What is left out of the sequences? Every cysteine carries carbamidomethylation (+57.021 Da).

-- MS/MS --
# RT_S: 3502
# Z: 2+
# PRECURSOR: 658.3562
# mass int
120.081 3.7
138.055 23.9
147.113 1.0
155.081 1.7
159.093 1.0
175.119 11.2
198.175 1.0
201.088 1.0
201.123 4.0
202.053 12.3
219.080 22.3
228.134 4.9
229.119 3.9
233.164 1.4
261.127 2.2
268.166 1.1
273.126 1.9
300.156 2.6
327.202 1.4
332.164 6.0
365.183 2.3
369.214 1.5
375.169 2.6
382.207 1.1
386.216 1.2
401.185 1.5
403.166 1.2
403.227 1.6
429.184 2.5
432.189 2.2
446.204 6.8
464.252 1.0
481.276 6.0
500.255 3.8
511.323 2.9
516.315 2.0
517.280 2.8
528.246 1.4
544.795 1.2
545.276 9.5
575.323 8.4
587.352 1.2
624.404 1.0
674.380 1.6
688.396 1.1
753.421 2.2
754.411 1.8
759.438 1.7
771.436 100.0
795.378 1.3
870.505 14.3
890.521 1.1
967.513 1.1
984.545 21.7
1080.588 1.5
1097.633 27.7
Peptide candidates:
1. AM[Oxidation]LNVPSALLDR 0.99
Molecular formula: C56H98N16O18S
Calculated monoisotopic mass: 1314.6966 Da
Precursor mass error: +1.0 ppm
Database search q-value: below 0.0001
Source protein: Glycerophosphodiester phosphodiesterase GDE1 (SMACR_02434, A0A8S8ZNP5)
Precursor neutral mass: 1314.698 Da
Annotation: b2-CH4SO+ 155.081 | y1+ 175.119 | int LD-CO 201.123 | b2+ 219.080 | int LN 228.134 | int LD 229.119 | int M[Oxidation]L 261.127 | b3-CH4SO+ 268.166 | int LNV 327.202 | b3+ 332.164 | int PSAL 369.214 | int M[Oxidation]LN 375.169 | b4-CH4SO+ 382.207 | y7++ 386.216 | y3+ 403.227 | b4-NH3+ 429.184 | b4+ 446.204 | b5-CH4SO+ 481.276 | y4+ 516.315 | a5+ 517.280 | b5-NH3+ 528.246 | b5+ 545.276 | y5+ 587.352 | y6+ 674.380 | y7-H2O+ 753.421 | y7-NH3+ 754.411 | y7+ 771.436 | y8+ 870.505 | y9-NH3+ 967.513 | y9+ 984.545 | y10+ 1097.633

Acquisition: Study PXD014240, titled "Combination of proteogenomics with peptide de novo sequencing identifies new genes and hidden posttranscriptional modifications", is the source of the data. Sample species: Sordaria macrospora. Sample details: strain: R19027 (wild type); genotype: wild type; genome: PRJNA391581; material: mycelium; time: 7 days; medium: BMM liquid medium; method: trypsin digestion, pH 8. The sample was digested using trypsin.